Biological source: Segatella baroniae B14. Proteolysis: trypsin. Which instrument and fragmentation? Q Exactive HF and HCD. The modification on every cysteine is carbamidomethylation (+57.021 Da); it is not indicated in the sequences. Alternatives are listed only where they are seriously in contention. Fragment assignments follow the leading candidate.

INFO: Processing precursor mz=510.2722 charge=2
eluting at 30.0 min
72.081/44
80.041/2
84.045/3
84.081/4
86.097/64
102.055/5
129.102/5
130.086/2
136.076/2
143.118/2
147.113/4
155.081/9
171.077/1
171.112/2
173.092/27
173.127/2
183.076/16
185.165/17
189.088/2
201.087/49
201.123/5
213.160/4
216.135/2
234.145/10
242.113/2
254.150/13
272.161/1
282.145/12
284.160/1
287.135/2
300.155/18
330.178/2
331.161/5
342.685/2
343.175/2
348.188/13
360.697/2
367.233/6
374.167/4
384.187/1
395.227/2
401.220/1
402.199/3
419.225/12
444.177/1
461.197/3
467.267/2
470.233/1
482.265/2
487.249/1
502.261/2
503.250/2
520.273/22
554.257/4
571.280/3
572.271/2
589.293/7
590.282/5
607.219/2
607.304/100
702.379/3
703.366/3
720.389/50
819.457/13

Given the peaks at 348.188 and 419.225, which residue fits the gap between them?
Difference 71.037, in line with alanine (A) (residue mass 71.037).

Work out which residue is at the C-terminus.
The residue is lysine (K).

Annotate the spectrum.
{"607.304": "y6", "86.097": "Imm-L/I", "720.389": "y7", "201.087": "b2", "72.081": "Imm-V", "173.092": "a2", "520.273": "y5", "300.155": "b3", "185.165": "int. VI-CO", "183.076": "b2-H2O", "348.188": "y3", "819.457": "y8", "419.225": "y4", "282.145": "b3-H2O", "234.145": "y2", "589.293": "y6-H2O", "331.161": "y3-NH3", "590.282": "y6-NH3", "129.102": "y1-H2O", "201.123": "int. IS", "102.055": "a1", "374.167": "int. STAN", "213.160": "int. VI", "147.113": "y1", "84.081": "Imm-K-NH3", "702.379": "y7-H2O", "84.045": "Imm-E-H2O", "402.199": "y4-NH3", "703.366": "y7-NH3", "395.227": "b4-H2O", "143.118": "int. AV-CO", "502.261": "y5-H2O", "173.127": "int. IS-CO", "171.112": "int. AV", "216.135": "y2-H2O", "189.088": "int. ST", "482.265": "b5-H2O", "360.697": "y7++", "503.250": "y5-NH3", "130.086": "y1-NH3", "330.178": "y3-H2O", "287.135": "int. TAN", "171.077": "int. ST-H2O", "272.161": "a3"}

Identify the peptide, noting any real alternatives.
EAVISTANSK
Probability correct: 0.99